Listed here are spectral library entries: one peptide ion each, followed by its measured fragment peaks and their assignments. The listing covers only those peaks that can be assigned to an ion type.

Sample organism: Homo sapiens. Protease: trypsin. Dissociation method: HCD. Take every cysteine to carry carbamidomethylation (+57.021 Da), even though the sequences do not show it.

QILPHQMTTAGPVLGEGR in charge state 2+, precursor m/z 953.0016
110.072 / 42 "imm H"
112.088 / 6 "imm R-NH3"
129.066 / 6 "internal-AG"
158.092 / 6 "y1-NH3"
175.119 / 52 "y1"
197.127 / 15 "internal-PV"
207.125 / 35 "internal-PH-CO"
214.155 / 63 "a2"
224.138 / 20 "b2-H2O"
232.140 / 35 "y2"
235.119 / 100 "internal-PH"
242.150 / 60 "b2"
266.125 / 9 "internal-HQ"
337.222 / 17 "b3-H2O"
355.231 / 14 "b3"
363.179 / 57 "internal-PHQ"
418.202 / 28 "y4"
494.216 / 15 "internal-PHQM"
531.285 / 8 "y5"
572.316 / 19 "b5-NH3"
589.340 / 7 "b5"
700.373 / 19 "b6-NH3"
727.376 / 42 "y14 2+"
767.372 / 26 "y15-NH3 2+"
775.890 / 67 "y15 2+"
784.431 / 49 "y8"
832.428 / 21 "y16 2+"
855.473 / 31 "y9"
943.996 / 23 "prec-H2O 2+"
944.505 / 56 "prec-NH3 2+"
956.516 / 35 "y10"
1057.563 / 57 "y11"
1188.605 / 79 "y12"
1299.631 / 18 "y13-NH3"
1316.668 / 75 "y13"
1453.710 / 24 "y14"
1550.775 / 73 "y15"
1663.843 / 7 "y16"
Estimated probability: 99%

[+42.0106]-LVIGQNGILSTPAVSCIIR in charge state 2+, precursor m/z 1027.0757
186.085 / 9 "internal-GQ"
227.173 / 36 "a2"
237.158 / 11 "b2-H2O"
255.168 / 56 "b2"
299.170 / 13 "internal-IGQ"
368.252 / 13 "b3"
648.341 / 18 "y5"
724.389 / 33 "b7"
837.470 / 9 "b8"
915.499 / 100 "y8"
1016.548 / 42 "y9"
1103.582 / 100 "y10"
1216.661 / 92 "y11"
1386.764 / 30 "y13"
1500.809 / 23 "y14"
1685.888 / 17 "y16"
1686.905 / 26 "y16 isotope"
Estimated probability: 99%